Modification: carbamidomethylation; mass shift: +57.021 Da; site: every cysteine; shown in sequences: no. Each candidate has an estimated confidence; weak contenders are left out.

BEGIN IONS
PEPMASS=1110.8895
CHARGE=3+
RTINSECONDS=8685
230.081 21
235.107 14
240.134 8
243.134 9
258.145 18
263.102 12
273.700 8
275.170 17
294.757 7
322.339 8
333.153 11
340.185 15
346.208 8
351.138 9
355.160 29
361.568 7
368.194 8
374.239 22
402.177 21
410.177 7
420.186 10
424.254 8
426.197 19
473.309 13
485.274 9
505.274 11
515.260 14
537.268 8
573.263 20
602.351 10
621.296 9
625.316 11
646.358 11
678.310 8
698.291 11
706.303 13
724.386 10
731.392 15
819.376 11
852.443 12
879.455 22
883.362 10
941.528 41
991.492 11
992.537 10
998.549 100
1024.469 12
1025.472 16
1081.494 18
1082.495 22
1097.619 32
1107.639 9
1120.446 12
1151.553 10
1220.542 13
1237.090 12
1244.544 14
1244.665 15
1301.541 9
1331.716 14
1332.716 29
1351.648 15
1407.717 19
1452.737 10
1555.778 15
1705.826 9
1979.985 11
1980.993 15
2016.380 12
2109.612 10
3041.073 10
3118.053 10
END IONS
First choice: GFQSILGGEYDALPEQAFYM[Oxidation]VGPIEEVVQK
ID confidence: 90%
Mods: oxidation on M20; Formula: C152H228N34O48S; Error: +9.0 ppm; Bond coverage: 15 of 29; Stretches of unproven order: G1-Q3, G7-L13, P14-Q16, A17-F18, P23-I24, Q29-K30
Fragment ions: y2-NH3 (258.15), y2 (275.17), b3 (333.15), int(LPE) (340.19), int(PEQ) (355.16), y3 (374.24), b4-H2O (402.18), int(YM[Oxidation]V) (410.18), b4 (420.19), int(PEQA) (426.20), y4 (473.31), b5-H2O (515.26), int(PEQAF) (573.26), y5 (602.35), b6 (646.36), y6 (731.39), y8 (941.53), y9 (998.55), y10 (1097.62), b12-H2O (1220.54), y11 (1244.67), b13 (1351.65), y12 (1407.72), b16 (1705.83), y17 (1979.99), y17 isotope (1980.99)

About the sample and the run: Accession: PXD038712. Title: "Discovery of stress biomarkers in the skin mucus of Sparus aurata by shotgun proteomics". Species sampled: Sparus aurata. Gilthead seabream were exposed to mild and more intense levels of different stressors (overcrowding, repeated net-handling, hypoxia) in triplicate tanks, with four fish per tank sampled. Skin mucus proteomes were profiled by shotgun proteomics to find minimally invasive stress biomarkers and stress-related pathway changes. The sample: material: skin mucus; treatment: hypoxia. The protease here was trypsin. Acquisition instrument: Q Exactive.